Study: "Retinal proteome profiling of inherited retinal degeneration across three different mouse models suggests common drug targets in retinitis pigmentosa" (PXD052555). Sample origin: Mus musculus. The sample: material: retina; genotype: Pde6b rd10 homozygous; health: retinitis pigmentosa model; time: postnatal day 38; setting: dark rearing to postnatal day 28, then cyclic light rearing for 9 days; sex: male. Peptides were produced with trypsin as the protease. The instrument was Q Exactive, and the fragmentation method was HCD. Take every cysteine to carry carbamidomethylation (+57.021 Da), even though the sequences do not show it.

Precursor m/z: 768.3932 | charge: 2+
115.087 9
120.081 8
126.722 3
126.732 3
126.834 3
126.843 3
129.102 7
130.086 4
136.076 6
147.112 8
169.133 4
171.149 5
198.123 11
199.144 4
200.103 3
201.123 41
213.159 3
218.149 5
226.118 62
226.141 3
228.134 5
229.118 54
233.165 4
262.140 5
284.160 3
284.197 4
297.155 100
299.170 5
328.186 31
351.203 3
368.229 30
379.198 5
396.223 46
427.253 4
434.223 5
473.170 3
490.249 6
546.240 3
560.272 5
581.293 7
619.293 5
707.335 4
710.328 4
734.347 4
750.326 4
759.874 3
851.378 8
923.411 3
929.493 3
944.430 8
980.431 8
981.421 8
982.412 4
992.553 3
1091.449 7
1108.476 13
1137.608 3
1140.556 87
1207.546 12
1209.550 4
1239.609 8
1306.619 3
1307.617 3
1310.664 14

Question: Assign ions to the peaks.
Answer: 297.16 is b3; 1140.56 is y10; 226.12 is b2; 396.22 is b4; 201.12 is y2-NH3; 368.23 is a4; 1310.66 is y12; 198.12 is a2; 120.08 is immonium F; 1239.61 is y11; 147.11 is y1; 944.43 is y8; 129.10 is y1-H2O; 581.29 is y5; 299.17 is internal QAV; 434.22 is y4; 560.27 is internal PVSFE; 218.15 is y2; 379.20 is b4-NH3; 710.33 is y6; 130.09 is y1-NH3; 707.34 is internal PVSFEF; 759.87 is p-NH3++; 200.10 is internal QA; 284.16 is internal PVS

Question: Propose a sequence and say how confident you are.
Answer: PQAVPVSFEFSEAK
Confidence in the match: confident

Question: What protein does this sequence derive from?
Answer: Microtubule-associated protein 1B (Map1b, P14873), residues 1351 to 1364.

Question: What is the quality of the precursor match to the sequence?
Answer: The m/z should be 768.3907 in theory, so the error is +3.3 ppm.

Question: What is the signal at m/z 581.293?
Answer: mz=581.293; ion=y5; description=the last 5 residues (FSEAK), charge 1+

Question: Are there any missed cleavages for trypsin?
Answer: No missed cleavages.